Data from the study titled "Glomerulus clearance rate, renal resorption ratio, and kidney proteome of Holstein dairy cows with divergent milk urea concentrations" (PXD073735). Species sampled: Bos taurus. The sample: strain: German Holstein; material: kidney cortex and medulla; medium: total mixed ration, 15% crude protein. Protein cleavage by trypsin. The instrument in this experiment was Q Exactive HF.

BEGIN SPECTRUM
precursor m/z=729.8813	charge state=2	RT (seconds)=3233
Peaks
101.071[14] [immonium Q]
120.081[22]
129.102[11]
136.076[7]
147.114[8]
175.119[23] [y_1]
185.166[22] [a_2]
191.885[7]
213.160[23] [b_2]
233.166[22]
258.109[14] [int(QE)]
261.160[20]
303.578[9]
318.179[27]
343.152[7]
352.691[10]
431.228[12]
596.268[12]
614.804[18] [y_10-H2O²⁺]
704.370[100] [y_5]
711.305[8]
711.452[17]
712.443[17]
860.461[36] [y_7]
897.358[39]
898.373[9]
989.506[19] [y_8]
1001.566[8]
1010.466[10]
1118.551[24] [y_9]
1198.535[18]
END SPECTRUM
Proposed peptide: IVQEEGVPTLW[Dioxidation]R
Chance of being right: 0.85
Next best: another sequence or form (0.15)
Modifications: dioxidation on W11 | Molecular formula: C65H103N17O21 | Monoisotopic mass: 1457.7514 Da | Neutral mass: 1457.748 Da